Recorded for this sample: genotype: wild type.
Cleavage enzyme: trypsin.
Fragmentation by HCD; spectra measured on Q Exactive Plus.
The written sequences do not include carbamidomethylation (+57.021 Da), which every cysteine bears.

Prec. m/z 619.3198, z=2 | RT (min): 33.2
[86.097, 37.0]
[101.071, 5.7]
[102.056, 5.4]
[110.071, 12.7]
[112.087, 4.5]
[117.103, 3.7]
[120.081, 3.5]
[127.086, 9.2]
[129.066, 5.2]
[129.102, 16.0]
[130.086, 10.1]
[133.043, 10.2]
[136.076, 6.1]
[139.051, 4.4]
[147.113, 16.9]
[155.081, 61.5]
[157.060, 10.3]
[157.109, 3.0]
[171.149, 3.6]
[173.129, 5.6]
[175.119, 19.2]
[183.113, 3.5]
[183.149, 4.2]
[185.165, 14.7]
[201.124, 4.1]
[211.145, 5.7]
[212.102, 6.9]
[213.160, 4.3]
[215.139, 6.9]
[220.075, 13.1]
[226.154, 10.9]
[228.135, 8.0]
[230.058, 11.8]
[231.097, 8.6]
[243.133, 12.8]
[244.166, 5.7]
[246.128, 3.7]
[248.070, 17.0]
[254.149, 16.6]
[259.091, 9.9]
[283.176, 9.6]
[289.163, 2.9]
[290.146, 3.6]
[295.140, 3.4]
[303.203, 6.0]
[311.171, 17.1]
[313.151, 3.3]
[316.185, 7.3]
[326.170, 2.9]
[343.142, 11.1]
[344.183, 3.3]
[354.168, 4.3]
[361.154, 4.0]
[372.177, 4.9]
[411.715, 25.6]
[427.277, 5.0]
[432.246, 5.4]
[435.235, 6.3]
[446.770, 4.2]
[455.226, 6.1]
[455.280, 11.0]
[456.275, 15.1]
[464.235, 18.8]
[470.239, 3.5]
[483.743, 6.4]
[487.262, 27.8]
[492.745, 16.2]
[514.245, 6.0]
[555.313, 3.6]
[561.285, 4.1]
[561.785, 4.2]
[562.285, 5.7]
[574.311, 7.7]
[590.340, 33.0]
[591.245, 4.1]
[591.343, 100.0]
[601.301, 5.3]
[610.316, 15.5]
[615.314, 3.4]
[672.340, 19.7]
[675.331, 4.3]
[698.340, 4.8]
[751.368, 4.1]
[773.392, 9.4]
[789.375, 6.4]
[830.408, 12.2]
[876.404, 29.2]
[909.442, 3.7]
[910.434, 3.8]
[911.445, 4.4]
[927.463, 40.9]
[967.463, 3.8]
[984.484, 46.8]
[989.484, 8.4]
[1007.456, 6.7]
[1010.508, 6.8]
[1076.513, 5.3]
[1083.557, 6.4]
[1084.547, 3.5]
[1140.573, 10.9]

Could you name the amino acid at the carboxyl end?
Arginine (R)

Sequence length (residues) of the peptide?
13 residues.

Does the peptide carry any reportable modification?
No reportable modification.

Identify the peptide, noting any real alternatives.
PGVGPGTGQPTNR
Reliability: 99%
Next best: none

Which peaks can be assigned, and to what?
y1 175.119 | y2 289.163 | y4 487.262 | y5 615.314 | y6 672.340 | y7 773.392 | y8 830.408 | y9 927.463 | y9^2 464.235 | y10 984.484 | y10^2 492.745 | y11 1083.557 | y12 1140.573 | b2 155.081 | b3 254.149 | b4 311.171 | b9 751.368 | y1-H2O 157.109 | y4-NH3 470.239 | y9-H2O 909.442 | y9-NH3 910.434 | y9-H2O^2 455.226 | y10-NH3 967.463 | y10-H2O^2 483.743 | y12-H2O^2 561.785 | a2 127.086 | a3 226.154 | a4 283.176 | parent-H2O^2 610.316 | int GPG 212.102 | int PTN-H2O 295.140 | int PTN 313.151 | Q immonium 101.071 | R-NH3 immonium 112.087 | y12-H2O^2 isotope 562.285 | y9-NH3 isotope 911.445